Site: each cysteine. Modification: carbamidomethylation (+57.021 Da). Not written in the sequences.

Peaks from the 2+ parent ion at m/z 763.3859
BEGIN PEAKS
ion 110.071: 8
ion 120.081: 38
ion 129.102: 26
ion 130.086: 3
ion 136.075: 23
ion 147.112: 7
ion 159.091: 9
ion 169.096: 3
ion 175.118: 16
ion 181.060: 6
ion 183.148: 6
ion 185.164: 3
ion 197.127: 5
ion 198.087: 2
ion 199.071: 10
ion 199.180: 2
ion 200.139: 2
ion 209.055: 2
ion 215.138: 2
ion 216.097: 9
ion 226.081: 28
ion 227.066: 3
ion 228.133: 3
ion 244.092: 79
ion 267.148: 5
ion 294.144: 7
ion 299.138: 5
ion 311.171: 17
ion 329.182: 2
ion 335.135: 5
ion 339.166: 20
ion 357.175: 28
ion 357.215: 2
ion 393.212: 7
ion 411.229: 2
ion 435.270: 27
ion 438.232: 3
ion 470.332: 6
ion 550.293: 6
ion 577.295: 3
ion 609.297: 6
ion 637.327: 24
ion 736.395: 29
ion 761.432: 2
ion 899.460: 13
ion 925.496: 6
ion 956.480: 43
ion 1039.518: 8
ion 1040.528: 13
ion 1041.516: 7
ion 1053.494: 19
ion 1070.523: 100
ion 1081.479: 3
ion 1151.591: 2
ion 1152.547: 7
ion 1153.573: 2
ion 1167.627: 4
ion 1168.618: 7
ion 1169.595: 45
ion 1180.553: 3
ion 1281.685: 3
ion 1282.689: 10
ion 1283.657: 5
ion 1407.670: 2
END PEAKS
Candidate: ENLVNGYVSDFLR
Reliability: 0.99
Next best: nothing close
Modified residues: none
Chemical formula: C68H104N18O22
Precursor error: -0.0 ppm
Matched intensity: 71%
Bond coverage: 10 of 12
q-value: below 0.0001
Protein: Tetraspanin (MEDL_42970, A0A8S3T9A2)
Neutral mass: 1524.757 Da
Residues whose order the peaks leave open: E1-N2, F11-L12
Fragment annotation:
BEGIN PEAKS
ion 110.071: 8 n/a
ion 120.081: 38 imm(F)
ion 129.102: 26 n/a
ion 130.086: 3 n/a
ion 136.075: 23 imm(Y)
ion 147.112: 7 n/a
ion 159.091: 9 n/a
ion 169.096: 3 n/a
ion 175.118: 16 y1
ion 181.060: 6 n/a
ion 183.148: 6 n/a
ion 185.164: 3 n/a
ion 197.127: 5 n/a
ion 198.087: 2 n/a
ion 199.071: 10 n/a
ion 199.180: 2 n/a
ion 200.139: 2 int. NL-CO
ion 209.055: 2 n/a
ion 215.138: 2 n/a
ion 216.097: 9 a2
ion 226.081: 28 b2-H2O
ion 227.066: 3 b2-NH3
ion 228.133: 3 int. NL
ion 244.092: 79 b2
ion 267.148: 5 n/a
ion 294.144: 7 n/a
ion 299.138: 5 n/a
ion 311.171: 17 n/a
ion 329.182: 2 a3
ion 335.135: 5 int. NGY
ion 339.166: 20 b3-H2O
ion 357.175: 28 b3
ion 357.215: 2 n/a
ion 393.212: 7 n/a
ion 411.229: 2 n/a
ion 435.270: 27 y3
ion 438.232: 3 b4-H2O
ion 470.332: 6 n/a
ion 550.293: 6 y4
ion 577.295: 3 n/a
ion 609.297: 6 b6-H2O
ion 637.327: 24 y5
ion 736.395: 29 y6
ion 761.432: 2 n/a
ion 899.460: 13 y7
ion 925.496: 6 n/a
ion 956.480: 43 y8
ion 1039.518: 8 n/a
ion 1040.528: 13 n/a
ion 1041.516: 7 n/a
ion 1053.494: 19 y9-NH3
ion 1070.523: 100 y9
ion 1081.479: 3 n/a
ion 1151.591: 2 y10-H2O
ion 1152.547: 7 n/a
ion 1153.573: 2 n/a
ion 1167.627: 4 n/a
ion 1168.618: 7 n/a
ion 1169.595: 45 y10
ion 1180.553: 3 n/a
ion 1281.685: 3 n/a
ion 1282.689: 10 n/a
ion 1283.657: 5 n/a
ion 1407.670: 2 n/a
END PEAKS

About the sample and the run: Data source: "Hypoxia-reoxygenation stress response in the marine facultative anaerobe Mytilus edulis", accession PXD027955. Material from Mytilus edulis was analysed. The sample: material: digestive gland mitochondria; extract: phosphoprotein enrichment; treatment: hypoxia-reoxygenation (10 min anoxia, 15 min reoxygenation). Digestion enzyme: trypsin. MS/MS acquired on Q Exactive.